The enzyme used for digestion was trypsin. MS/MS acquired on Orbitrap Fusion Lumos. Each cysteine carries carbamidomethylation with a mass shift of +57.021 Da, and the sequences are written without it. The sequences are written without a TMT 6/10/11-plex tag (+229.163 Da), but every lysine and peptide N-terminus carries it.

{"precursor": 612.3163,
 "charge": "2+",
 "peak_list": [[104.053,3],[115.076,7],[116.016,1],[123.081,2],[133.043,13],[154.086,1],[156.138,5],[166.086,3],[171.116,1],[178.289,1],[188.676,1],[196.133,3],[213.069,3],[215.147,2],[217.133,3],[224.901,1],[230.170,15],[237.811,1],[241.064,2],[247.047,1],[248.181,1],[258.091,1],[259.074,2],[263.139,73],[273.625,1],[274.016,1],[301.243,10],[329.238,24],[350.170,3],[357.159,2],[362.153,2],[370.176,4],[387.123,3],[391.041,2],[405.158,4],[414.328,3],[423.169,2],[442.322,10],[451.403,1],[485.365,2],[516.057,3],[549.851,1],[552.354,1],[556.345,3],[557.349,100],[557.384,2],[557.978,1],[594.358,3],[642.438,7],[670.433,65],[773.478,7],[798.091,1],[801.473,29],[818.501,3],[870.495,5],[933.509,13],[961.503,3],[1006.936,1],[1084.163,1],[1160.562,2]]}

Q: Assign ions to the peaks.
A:
mz,ion
104.05,immonium M
133.04,immonium C(cam)
166.09,y1
230.17,tag ion
258.09,internal CP
263.14,y2
301.24,a1
329.24,b1
405.16,y3-H2O
414.33,a2
423.17,y3
442.32,b2
557.35,b3
642.44,a4
670.43,b4
773.48,a5
801.47,b5
933.51,a6
961.50,b6

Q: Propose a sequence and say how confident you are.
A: VIDLMCPF
P(correct): 90%

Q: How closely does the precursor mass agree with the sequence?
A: The computed m/z is 612.3219; the error is therefore -9.2 ppm.